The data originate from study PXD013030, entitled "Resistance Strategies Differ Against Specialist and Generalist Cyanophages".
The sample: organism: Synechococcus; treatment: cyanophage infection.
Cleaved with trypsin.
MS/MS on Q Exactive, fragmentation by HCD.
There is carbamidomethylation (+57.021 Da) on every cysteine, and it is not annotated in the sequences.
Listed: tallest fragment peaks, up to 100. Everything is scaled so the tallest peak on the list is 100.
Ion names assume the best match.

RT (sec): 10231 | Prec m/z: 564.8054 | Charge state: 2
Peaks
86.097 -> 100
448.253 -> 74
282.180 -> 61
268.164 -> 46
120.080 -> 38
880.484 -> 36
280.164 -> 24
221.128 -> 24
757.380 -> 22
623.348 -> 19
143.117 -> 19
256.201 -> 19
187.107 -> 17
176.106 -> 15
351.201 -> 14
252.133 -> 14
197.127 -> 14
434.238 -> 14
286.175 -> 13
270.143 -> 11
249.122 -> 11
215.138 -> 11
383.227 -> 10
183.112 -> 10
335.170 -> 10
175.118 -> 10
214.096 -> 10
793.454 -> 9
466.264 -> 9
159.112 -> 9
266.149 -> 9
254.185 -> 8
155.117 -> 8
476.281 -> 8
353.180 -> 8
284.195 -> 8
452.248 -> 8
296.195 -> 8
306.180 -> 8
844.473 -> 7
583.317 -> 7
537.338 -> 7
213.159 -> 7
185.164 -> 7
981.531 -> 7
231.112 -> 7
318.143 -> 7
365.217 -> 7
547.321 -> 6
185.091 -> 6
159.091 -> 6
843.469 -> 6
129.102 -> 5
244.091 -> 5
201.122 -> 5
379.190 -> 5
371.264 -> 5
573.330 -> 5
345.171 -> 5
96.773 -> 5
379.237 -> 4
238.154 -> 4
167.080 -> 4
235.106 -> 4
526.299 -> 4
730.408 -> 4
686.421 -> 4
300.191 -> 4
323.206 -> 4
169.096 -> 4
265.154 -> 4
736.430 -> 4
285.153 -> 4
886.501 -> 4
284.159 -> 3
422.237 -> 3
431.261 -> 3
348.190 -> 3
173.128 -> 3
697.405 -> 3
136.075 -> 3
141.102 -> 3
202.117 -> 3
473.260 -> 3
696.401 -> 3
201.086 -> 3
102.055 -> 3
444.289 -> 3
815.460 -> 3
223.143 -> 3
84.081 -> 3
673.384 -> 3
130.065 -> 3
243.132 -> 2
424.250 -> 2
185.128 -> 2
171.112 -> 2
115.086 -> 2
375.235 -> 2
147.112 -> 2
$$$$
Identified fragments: 175.118 -> y1 +R; 375.235 -> y3 +SL; 476.281 -> y4 +T; 623.348 -> y5 +F; 736.430 -> y6 +L; 793.454 -> y7 +G; 880.484 -> y8 +S; 981.531 -> y9 +T; 249.122 -> b2 +FT; 231.112 -> b2-H2O; 318.143 -> b3-H2O; 221.128 -> a2; 86.097 -> Imm-L/I; 120.080 -> Imm-F
Peptide candidates:
  FTSGLFTSLR [99%]
PTMs: none
Explained intensity: 28%
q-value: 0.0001
Precursor neutral mass: 1127.596 Da